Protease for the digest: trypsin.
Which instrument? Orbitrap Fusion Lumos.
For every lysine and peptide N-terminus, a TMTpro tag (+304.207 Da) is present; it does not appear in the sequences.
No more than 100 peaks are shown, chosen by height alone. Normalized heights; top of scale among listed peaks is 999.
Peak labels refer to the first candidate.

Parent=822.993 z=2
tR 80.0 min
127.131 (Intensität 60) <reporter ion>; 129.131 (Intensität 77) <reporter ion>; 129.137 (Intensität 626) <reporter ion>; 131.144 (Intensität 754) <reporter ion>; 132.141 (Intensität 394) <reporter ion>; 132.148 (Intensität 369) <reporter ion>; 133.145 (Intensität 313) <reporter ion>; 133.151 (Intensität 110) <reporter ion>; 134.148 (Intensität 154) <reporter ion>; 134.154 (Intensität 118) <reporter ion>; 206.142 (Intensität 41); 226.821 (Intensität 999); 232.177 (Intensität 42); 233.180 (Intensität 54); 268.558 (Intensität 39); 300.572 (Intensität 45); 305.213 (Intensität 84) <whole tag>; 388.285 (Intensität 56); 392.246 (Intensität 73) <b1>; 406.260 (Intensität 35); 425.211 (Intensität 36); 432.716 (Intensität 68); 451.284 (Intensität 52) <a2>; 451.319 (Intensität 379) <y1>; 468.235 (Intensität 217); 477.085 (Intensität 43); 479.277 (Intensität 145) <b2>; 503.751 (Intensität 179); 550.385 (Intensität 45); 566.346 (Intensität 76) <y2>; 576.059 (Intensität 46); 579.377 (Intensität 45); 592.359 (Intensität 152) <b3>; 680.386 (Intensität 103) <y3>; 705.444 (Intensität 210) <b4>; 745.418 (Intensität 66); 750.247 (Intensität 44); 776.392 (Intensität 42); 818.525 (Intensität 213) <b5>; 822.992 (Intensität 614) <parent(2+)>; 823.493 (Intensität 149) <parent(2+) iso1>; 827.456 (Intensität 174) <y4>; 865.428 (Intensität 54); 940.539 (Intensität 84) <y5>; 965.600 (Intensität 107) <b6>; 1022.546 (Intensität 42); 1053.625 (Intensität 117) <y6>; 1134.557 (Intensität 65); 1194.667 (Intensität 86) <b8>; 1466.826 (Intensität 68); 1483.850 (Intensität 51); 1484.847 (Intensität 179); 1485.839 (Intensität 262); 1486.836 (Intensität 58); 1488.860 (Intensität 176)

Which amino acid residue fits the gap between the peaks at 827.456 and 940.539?
Subtraction gives 113.083, which matches the residue mass of leucine or isoleucine (L/I) (113.084).

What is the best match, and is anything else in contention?
SSLLLFNDK
Estimated probability: 0.99